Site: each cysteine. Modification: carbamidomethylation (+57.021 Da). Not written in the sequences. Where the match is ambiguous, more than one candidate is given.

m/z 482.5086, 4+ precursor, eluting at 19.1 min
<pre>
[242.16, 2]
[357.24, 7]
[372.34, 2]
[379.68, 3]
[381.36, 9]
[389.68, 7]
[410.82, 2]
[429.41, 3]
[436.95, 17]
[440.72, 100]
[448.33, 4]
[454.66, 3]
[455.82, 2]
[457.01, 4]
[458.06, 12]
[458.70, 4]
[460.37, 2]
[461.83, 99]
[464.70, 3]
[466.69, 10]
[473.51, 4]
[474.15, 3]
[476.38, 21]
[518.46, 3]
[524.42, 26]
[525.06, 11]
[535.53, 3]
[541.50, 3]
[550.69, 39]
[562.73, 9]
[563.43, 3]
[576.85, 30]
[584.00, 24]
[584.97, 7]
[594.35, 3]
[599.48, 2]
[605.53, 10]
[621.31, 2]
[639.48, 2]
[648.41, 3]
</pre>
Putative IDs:
- IKDM[Oxidation]KEPVLVHCNISK	confident
Formula: C83H143N23O25S2 | Error: -0.7 ppm | Intensity explained: 18% | Bonds covered: 6 of 15 | Precursor neutral mass: 1926.005 Da | Stretches of unproven order: M4-K5, P7-H11, C12-K16
Marked peaks:
  242.16 b2
  357.24 b3
  381.36 b6^2
  524.42 y13^3
  562.73 y14^3
  584.00 y10^2
  605.53 y15^3
  621.31 y5
  648.41 y11^2

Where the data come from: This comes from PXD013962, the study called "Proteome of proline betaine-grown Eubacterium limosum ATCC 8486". The biological source of the sample is Eubacterium limosum. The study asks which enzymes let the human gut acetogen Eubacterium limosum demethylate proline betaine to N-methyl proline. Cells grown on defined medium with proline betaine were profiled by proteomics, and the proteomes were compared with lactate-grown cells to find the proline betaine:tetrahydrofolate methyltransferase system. Experimental condition: strain: ATCC 8486; material: cells; medium: defined medium with 50 mM proline betaine; treatment: growth substrate proline betaine. Digest: trypsin. The mass spectrometer used for acquisition was Orbitrap Fusion. The fragment scans are low resolution (about ±0.5 m/z).